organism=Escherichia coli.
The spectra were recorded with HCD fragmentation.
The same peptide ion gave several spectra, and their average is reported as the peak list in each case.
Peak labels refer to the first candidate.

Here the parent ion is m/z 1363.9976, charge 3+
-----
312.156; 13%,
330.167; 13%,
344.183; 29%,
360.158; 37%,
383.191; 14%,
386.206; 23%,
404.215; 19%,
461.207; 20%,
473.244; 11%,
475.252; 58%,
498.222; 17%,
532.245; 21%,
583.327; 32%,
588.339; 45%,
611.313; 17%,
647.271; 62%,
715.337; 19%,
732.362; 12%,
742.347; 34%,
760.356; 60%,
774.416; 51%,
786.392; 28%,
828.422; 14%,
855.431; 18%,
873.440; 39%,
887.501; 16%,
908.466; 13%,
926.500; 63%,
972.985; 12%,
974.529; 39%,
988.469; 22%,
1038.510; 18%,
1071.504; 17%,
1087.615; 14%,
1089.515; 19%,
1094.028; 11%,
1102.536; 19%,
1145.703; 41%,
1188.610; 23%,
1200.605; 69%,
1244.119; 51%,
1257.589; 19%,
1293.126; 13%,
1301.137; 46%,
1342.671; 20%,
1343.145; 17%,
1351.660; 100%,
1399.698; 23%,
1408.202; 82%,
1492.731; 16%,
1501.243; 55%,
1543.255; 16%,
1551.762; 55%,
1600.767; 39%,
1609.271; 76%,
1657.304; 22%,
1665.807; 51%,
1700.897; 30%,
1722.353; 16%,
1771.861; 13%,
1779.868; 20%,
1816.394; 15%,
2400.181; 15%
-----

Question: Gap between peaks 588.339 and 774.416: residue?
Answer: They sit 186.077 apart, and that matches tryptophan (W) (residue mass 186.079).

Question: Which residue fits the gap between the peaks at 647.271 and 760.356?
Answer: gap=113.085; residue=leucine or isoleucine (L/I); residue mass=113.084

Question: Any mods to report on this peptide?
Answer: No modification to report.

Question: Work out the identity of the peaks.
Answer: 1351.660 [y23^2] | 1408.202 [y24^2] | 1609.271 [y27^2] | 1200.605 [y20^2] | 647.271 [b6] | 760.356 [b7] | 475.252 [y4] | 1501.243 [y25^2] | 1551.762 [y26^2] | 1665.807 [y28^2] | 774.416 [y6] | 1244.119 [y21^2] | 1301.137 [y22^2] | 588.339 [y5] | 1600.767 [y27-NH3^2] | 974.529 [y8] | 873.440 [b8] | 360.158 [b3] | 742.347 [b7-H2O] | 1700.897 [y14] | 386.206 [y3-H2O] | 1399.698 [y24-NH3^2] | 1657.304 [y28-NH3^2] | 988.469 [b9] | 532.245 [b5] | 461.207 [b4] | 1779.868 [y30^2] | 404.215 [y3] | 1102.536 [y18^2] | 1089.515 [b10] | 1257.589 [b11-H2O] | 855.431 [b8-H2O] | 1038.510 [y17^2] | 1343.145 [y23-NH3^2] | 1071.504 [b10-H2O] | 887.501 [y7] | 1543.255 [y26-NH3^2] | 1492.731 [y25-NH3^2] | 1722.353 [y29^2] | 2400.181 [y20] | 1087.615 [y9] | 330.167 [int. LDT] | 312.156 [int. LDT-H2O] | 908.466 [y15^2] | 972.985 [y16^2] | 732.362 [a7] | 1094.028 [y18-NH3^2]

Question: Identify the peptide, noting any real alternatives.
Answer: {"MLDTADLLDTWLTNSPVQMEDEQREALSLWLAEQK": "99%"}